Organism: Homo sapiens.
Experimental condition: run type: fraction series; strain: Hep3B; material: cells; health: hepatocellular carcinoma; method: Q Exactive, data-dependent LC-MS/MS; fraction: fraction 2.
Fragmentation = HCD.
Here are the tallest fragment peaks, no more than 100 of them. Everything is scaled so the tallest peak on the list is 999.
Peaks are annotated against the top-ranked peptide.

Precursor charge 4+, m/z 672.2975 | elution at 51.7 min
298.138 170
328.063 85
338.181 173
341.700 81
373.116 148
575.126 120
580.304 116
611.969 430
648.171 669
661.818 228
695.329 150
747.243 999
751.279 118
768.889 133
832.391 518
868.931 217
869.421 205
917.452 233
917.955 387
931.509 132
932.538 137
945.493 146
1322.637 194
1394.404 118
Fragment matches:
338.18  y2 +YR
580.30  y4 +IE
695.33  y5 +D
832.39  y6 +H
945.49  y7 +L
1322.64  y10 +YDV
661.82  y10 2+
768.89  y12 2+ +TL
868.93  y14 2+ +AE
917.45  y15 2+ +P
611.97  y15 3+
298.14  internal-PAE
917.96  y15 2+ iso1
Assignment: [+42.0106]-M[+15.9949]EC[+57.0215]C[+57.0215]DVPAETLYDVLHDIEYR (0.90)
Chemical formula: C114H172N28O41S3
Calculated monoisotopic mass: 2685.1397 Da
Matched intensity: 52%
Taxon: Homo sapiens
Measured neutral mass: 2685.161 Da